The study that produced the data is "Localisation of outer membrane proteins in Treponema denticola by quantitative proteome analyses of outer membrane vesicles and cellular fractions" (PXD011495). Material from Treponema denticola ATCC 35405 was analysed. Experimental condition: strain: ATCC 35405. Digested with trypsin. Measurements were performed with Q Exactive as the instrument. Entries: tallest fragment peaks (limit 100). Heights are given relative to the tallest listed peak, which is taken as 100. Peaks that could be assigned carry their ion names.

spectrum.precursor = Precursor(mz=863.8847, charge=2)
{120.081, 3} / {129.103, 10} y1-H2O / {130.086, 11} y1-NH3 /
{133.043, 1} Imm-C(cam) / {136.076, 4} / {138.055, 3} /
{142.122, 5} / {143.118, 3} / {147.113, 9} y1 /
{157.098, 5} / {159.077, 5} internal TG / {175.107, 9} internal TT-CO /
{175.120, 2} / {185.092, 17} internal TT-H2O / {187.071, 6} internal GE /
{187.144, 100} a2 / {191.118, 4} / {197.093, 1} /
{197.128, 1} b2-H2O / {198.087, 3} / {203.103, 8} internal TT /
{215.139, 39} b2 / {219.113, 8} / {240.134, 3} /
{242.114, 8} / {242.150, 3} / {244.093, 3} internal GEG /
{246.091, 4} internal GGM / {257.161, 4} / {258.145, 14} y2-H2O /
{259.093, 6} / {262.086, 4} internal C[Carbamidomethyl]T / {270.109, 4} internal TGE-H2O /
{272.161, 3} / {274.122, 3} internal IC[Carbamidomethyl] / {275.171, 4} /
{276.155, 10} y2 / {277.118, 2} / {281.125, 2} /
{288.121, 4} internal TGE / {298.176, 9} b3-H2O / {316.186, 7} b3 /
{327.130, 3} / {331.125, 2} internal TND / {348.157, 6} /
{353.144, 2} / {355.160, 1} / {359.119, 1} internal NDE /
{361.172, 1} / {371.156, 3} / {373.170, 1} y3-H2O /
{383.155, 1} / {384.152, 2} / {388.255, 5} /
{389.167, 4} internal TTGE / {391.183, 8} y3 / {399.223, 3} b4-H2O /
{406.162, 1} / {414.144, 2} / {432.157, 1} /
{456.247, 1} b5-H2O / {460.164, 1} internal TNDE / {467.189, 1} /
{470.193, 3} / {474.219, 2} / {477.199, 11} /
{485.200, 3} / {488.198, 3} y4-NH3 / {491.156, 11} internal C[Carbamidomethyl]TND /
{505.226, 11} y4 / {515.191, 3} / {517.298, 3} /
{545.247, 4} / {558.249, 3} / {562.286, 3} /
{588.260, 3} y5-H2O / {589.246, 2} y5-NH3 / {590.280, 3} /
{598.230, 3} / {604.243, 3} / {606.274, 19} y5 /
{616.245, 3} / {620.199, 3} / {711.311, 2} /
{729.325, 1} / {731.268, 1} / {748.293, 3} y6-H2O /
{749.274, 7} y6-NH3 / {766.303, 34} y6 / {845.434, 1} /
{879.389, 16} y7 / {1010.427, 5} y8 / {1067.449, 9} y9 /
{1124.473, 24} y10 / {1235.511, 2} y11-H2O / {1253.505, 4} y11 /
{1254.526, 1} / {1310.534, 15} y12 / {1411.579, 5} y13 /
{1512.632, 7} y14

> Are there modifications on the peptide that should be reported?
Yes; carbamidomethylation on C11.

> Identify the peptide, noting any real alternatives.
TITTGEGGMIC[Carbamidomethyl]TNDEK
Match probability: 99%